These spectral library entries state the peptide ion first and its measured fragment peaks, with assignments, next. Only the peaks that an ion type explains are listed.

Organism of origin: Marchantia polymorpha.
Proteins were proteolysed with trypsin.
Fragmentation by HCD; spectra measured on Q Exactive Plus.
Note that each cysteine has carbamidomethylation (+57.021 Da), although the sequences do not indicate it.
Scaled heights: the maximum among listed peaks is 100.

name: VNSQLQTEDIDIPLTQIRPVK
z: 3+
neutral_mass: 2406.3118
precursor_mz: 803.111
MZ: [1051.6599, 526.3337, 214.1180, 990.0593, 869.4885, 216.0972, 933.5179, 925.0078, 1097.6071, 841.5220, 582.8748, 1279.7732, 301.1496, 1164.7473, 197.0915, 924.5129, 242.1491, 330.1398, 186.1230, 443.2236, 818.9651, 429.2070, 740.4778, 499.3347, 954.6095, 612.4186, 343.2329, 329.1813, 101.0711, 411.1961, 412.1805, 1045.5748, 696.9323, 147.1123]
y: [100, 45, 37, 29, 26, 23, 21, 21, 19, 16, 15, 14, 14, 12, 12, 10, 9, 8, 8, 8, 8, 8, 7, 7, 7, 7, 7, 7, 7, 7, 6, 6, 6, 6]
assignment: ["y9", "y9²⁺", "b2", "y17²⁺", "y15²⁺", "internal-SQ", "y16²⁺", "y16-NH3²⁺", "y19²⁺", "y7", "y10²⁺", "y11", "b3", "y10", "b2-NH3", "y16-H2O²⁺", "internal-QL", "internal-NSQ", "a2", "internal-NSQL", "y14²⁺", "b4", "y6", "y4", "y8", "y5", "y3", "internal-SQL", "immonium Q", "b4-H2O", "b4-NH3", "y18-NH3²⁺", "y12²⁺", "y1"]
Probability correct: 0.99